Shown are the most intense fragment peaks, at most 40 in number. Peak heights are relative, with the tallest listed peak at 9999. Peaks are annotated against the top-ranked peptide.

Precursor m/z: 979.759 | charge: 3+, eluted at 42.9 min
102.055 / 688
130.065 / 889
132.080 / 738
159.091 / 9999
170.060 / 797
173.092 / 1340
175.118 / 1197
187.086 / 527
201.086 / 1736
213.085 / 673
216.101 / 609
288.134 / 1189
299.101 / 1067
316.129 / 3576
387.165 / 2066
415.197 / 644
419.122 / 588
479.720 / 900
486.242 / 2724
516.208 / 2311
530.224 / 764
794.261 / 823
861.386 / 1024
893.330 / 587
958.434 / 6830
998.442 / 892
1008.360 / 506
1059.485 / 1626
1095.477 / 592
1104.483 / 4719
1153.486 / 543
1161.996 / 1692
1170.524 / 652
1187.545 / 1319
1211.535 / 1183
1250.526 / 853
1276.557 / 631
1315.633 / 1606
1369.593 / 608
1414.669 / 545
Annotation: y1 +R = 175.118 | y4 +SSH = 486.242 | y7 +PYD = 861.386 | y8 +P = 958.434 | y8++ = 479.720 | y9 +T = 1059.485 | y10 +Q = 1187.545 | y11 +K = 1315.633 | y16++ = 998.442 | y18++ +PD = 1104.483 | y19++ +D = 1161.996 | y20++ +V = 1211.535 | b2 +AE = 201.086 | b3 +W = 387.165 | b4 +E = 516.208 | y10-NH3 = 1170.524 | y18-H2O++ = 1095.477 | y19-NH3++ = 1153.486 | a2 = 173.092 | int. DP = 213.085 | int. EW-CO = 288.134 | int. EW = 316.129 | int. WEV = 415.197 | int. C[Carbamidomethyl]EE = 419.122 | int. WEVD = 530.224 | int. PDYC[Carbamidomethyl]EE = 794.261 | imm(E) = 102.055 | imm(W) = 159.091
Ranked matches: {"AEWEVDPDYC[Carbamidomethyl]EEVKQTPPYDSSHR": 0.99}
Elemental formula: C127H181N33O46S
Calculated mass: 2936.2559 Da
Matched intensity: 87%
Protein: Extracellular serine/threonine protein kinase FAM20C (FAM20C, Q8IXL6)
Position in protein: 417-440
Organism: Homo sapiens
Order not fixed by the main ion series: A1-E2, P7-D8, Y9-V13, P18-D20, S21-H23

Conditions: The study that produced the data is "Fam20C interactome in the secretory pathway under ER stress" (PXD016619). Species sampled: Homo sapiens. Conditions of this sample: strain: HepG2; material: cells; genotype: FLAG-tagged Fam20C overexpression; extract: anti-FLAG immunoprecipitation, in-gel digest. Proteolysis: trypsin. The mass spectrometer used was Q Exactive, with HCD as the fragmentation method.